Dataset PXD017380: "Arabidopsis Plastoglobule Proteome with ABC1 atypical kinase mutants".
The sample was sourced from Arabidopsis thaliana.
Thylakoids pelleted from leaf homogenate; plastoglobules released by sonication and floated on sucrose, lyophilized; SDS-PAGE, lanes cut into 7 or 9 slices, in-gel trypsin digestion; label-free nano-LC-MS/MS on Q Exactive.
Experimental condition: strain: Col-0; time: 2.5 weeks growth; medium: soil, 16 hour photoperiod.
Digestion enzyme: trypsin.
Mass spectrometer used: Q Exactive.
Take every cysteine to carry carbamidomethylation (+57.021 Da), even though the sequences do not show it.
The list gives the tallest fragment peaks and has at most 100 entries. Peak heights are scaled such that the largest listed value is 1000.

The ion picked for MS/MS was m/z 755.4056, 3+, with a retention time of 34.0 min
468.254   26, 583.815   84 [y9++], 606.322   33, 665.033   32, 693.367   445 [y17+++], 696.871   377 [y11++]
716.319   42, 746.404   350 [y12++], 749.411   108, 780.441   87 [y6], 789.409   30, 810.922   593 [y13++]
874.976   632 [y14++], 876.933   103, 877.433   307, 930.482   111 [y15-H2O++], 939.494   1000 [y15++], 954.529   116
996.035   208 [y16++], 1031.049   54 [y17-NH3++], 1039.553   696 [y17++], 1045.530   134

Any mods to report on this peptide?
Nope.

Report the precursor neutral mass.
2263.195 Da, found by subtracting 1.00728 from the m/z and multiplying the difference by 3.

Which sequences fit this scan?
{"SVSIEKEVPETERPFTFLR": "confident"}